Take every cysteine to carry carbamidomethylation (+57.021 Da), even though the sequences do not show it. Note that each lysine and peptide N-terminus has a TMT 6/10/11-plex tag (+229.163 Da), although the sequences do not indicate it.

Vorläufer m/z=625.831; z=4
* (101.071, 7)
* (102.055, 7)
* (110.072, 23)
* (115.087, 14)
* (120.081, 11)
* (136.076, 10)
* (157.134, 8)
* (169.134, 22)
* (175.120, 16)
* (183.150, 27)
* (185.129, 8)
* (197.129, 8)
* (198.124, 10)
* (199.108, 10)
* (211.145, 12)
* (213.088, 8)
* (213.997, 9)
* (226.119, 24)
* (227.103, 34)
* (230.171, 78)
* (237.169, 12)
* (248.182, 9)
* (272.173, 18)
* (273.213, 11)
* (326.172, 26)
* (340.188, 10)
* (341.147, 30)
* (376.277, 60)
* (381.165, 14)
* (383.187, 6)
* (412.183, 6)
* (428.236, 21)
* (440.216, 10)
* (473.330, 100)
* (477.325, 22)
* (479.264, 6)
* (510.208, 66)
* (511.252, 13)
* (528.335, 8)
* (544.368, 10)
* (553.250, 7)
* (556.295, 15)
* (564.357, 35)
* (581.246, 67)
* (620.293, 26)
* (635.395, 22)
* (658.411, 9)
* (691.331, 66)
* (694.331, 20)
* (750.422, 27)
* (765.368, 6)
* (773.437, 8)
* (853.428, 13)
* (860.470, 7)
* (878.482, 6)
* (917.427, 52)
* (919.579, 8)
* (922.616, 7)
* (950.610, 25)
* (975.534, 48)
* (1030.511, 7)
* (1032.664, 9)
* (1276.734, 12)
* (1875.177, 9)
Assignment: M(ox)GGEAPELALDPVPQDASTK, probability 99%
PTMs: oxidation on M1
Elemental formula: C102[13C]8H180N24[15N]2O37S
Bonds covered: 11 of 19
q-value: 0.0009
Peak labels: 376.277 -> y_1 | 477.325 -> y_2 | 564.357 -> y_3 | 635.395 -> y_4 | 750.422 -> y_5 | 878.482 -> y_6 | 975.534 -> y_7 | 620.293 -> b_4 | 691.331 -> b_5 | 917.427 -> b_7 | 1030.511 -> b_8 | 860.470 -> y_6-H2O | 479.264 -> y_7-H2O++ | 556.295 -> b_4-CH4SO | 853.428 -> b_7-CH4SO | 326.172 -> int LDP | 340.188 -> int PEL | 341.147 -> int PQD | 412.183 -> int PQDA | 440.216 -> int VPQD | 101.071 -> Imm-Q | 102.055 -> Imm-E | 230.171 -> whole tag

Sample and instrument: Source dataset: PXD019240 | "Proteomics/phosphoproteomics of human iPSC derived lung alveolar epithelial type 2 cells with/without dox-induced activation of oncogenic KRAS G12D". The material is from Homo sapiens. Recorded for this sample: strain: iPSC line with NKX2-1 GFP and SFTPC tdTomato reporters; material: iPSC-derived alveolar epithelial type 2 cells; genotype: doxycycline-inducible KRAS G12D in AAVS1; extract: whole proteome; tmt mix: doxycycline vs vehicle. The protease here was trypsin. Note that the instrument was Q Exactive HF-X. Fragment m/z values are singly charged equivalents where a charge could be assigned, and as recorded otherwise.